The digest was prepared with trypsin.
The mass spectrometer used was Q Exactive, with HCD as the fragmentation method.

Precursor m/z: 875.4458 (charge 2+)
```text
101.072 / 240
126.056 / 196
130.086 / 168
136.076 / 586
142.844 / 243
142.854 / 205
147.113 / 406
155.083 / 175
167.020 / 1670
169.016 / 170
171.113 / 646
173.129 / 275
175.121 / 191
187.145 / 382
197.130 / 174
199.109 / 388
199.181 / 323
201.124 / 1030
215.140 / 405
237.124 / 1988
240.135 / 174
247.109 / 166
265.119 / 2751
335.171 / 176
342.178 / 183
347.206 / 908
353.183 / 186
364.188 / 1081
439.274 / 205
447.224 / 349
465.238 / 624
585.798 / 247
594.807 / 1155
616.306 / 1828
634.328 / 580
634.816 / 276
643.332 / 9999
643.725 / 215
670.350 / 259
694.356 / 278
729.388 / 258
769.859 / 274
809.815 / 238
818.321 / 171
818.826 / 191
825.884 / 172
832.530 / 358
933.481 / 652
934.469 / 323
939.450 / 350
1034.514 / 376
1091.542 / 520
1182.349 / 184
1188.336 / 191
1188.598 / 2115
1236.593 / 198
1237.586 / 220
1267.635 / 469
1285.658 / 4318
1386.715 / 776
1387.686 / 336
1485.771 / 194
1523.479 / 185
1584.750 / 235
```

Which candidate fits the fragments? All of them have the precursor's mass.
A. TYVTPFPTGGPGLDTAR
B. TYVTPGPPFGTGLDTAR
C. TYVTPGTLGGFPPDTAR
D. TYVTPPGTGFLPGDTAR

Answer: D
For the b and y ions, the match counts are 12 for A, 12 for B, 11 for C and 15 for D.

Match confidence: very high
Ion assignments:
| m/z | ion |
|---|---|
| 136.08 | imm(Y) |
| 155.08 | internal-PG |
| 171.11 | internal-TP-CO |
| 173.13 | internal-VT-CO |
| 175.12 | y1 |
| 199.11 | internal-TP |
| 201.12 | internal-VT |
| 237.12 | a2 |
| 247.11 | b2-H2O |
| 265.12 | b2 |
| 347.21 | y3 |
| 353.18 | internal-TPPG |
| 364.19 | b3 |
| 447.22 | b4-H2O |
| 465.24 | b4 |
| 585.80 | y12-H2O^2 |
| 594.81 | y12^2 |
| 616.31 | y6 |
| 634.33 | y13-H2O^2 |
| 634.82 | y13-NH3^2 |
| 643.33 | y13^2 |
| 729.39 | y7 |
| 933.48 | y9 |
| 1091.54 | y11 |
| 1188.60 | y12 |
| 1267.64 | y13-H2O |
| 1285.66 | y13 |
| 1386.72 | y14 |
| 1485.77 | y15 |